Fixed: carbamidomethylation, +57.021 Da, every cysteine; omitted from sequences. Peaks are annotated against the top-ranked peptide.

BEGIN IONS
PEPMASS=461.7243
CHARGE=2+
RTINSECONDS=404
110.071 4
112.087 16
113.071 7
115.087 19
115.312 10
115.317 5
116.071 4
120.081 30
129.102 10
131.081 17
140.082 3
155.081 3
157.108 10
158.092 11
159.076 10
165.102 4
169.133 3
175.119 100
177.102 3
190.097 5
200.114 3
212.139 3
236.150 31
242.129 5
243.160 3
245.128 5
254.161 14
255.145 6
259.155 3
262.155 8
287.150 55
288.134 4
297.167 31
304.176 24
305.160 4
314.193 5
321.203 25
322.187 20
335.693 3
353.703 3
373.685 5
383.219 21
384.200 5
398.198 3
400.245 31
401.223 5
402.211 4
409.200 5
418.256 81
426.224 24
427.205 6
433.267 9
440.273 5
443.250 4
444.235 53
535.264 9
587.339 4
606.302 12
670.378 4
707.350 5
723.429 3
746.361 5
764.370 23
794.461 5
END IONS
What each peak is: 175.119 y_1 +R | 535.264 y_4 +TQM | 606.302 y_5 +A | 707.350 y_6 +T | 764.370 y_7 +G | 159.076 b_2 +SA | 157.108 y_1-H2O | 158.092 y_1-NH3 | 746.361 y_7-H2O | 373.685 y_7-H2O++ | 409.200 y_8-H2O++ | 131.081 a_2 | 112.087 imm R-NH3
Top candidate: SAGTATQMR
Match confidence: 0.99
Modifications: none | Precursor error: +0.3 ppm | Matched intensity: 26% | Bonds covered: 5 of 8 | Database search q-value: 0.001 | Protein match: Bcl2-associated agonist of cell death (BAD, Q92934) | Position in protein: 134-142 | Protein's organism: Homo sapiens

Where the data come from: Taxonomy: Homo sapiens. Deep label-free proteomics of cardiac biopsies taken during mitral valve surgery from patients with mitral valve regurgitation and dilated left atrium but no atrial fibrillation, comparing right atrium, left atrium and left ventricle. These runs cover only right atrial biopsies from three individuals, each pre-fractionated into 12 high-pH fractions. Proteolysis was carried out with trypsin. Note that the data were acquired on Q Exactive with HCD fragmentation.